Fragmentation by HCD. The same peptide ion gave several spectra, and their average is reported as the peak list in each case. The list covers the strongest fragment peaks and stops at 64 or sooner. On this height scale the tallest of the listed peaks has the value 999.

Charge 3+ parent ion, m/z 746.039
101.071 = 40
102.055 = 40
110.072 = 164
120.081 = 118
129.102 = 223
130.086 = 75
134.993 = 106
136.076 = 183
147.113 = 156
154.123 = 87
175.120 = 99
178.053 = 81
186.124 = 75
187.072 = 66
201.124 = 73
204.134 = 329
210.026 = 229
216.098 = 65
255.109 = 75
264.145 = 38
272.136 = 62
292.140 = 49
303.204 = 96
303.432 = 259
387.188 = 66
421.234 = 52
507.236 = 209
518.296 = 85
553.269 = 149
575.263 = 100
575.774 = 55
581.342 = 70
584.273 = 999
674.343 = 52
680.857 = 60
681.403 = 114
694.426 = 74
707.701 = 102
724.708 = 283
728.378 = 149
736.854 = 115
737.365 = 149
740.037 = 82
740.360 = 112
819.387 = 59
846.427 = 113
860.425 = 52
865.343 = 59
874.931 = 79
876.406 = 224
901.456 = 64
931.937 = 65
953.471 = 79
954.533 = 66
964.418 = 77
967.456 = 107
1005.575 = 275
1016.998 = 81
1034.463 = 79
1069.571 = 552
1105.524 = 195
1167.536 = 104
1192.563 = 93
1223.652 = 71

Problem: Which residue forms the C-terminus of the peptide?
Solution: Residue: lysine (K).

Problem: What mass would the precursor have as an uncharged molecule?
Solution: The expression (m/z − 1.00728) × 3 evaluates to 2235.095 Da.

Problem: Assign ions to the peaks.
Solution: 102.06 [imm E]; 110.07 [imm H]; 129.10 [y1-H2O]; 130.09 [y1-NH3]; 147.11 [y1]; 186.12 [y2-H2O]; 187.07 [GE internal]; 204.13 [y2]; 216.10 [SGA internal]; 255.11 [b2-NH3]; 272.14 [b2]; 292.14 [PGH internal]; 303.20 [y3]; 421.23 [b7(2+)]; 507.24 [y11(2+)]; 518.30 [y6]; 575.26 [y13-H2O(2+)]; 575.77 [y13-H2O(2+) M+1]; 581.34 [b5]; 584.27 [y13(2+)]; 680.86 [b12(2+)]; 694.43 [b6]; 707.70 [y21(3+)]; 724.71 [prec-CH4SO(3+)]; 740.04 [prec-H2O(3+)]; 740.36 [prec-NH3(3+)]; 819.39 [y9]; 876.41 [y10]; 931.94 [b18(2+)]; 967.46 [b19(2+)]; 1005.58 [b9-CH4SO]; 1017.00 [b20(2+)]; 1069.57 [b9]; 1167.54 [y13]; 1223.65 [b11]

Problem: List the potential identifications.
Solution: DRPIVIM(+15.99)LDPGHGGEDSGAVGK
Certainty: almost certain